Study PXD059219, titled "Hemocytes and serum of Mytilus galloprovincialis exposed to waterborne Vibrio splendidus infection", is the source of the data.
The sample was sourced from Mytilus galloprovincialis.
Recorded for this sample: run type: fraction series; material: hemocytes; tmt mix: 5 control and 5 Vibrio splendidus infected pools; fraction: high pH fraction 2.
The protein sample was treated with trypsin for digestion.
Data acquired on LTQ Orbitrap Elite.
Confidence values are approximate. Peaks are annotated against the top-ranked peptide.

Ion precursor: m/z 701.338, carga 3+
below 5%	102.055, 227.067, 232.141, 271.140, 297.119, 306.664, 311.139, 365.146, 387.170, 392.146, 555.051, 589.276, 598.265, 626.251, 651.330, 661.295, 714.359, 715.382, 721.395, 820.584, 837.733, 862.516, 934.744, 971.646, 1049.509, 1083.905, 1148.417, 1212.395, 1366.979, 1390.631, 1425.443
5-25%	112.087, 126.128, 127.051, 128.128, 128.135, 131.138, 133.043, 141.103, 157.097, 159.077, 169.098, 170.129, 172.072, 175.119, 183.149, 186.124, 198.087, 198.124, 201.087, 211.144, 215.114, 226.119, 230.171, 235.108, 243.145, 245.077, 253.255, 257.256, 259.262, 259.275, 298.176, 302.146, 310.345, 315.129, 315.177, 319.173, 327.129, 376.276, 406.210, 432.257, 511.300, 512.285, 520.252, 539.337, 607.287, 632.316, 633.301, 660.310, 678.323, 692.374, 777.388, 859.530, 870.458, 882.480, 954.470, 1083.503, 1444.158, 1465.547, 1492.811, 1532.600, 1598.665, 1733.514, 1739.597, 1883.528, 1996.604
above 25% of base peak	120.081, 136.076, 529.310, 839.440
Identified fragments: 175.119 y1 | 232.141 y2 | 319.173 y3 | 432.257 y4 | 529.310 y5 | 692.374 y6 | 839.440 y7 | 954.470 y8 | 1083.503 y9 | 243.145 b2 | 406.210 b3 | 520.252 b4 | 607.287 b5 | 678.323 b6 | 777.388 b7 | 215.114 y2-NH3 | 302.146 y3-NH3 | 511.300 y5-H2O | 512.285 y5-NH3 | 226.119 b2-NH3 | 589.276 b5-H2O | 660.310 b6-H2O | 661.295 b6-NH3 | 157.097 int VG | 159.077 int SA | 172.072 int GN | 183.149 int PL-CO | 201.087 int AE | 211.144 int PL | 227.067 int ED-H2O | 245.077 int ED | 271.140 int VGN | 297.119 int NAE-H2O | 298.176 int PLS | 311.139 int FY | 315.129 int NAE | 365.146 int YNS | 392.146 int EDF | 102.055 E immonium | 112.087 R-NH3 immonium | 120.081 F immonium | 136.076 Y immonium
Suggested sequence: (cam)-GKYNSAVGNAEDFYPLSGR - fair
Precursor neutral mass: 2100.992 Da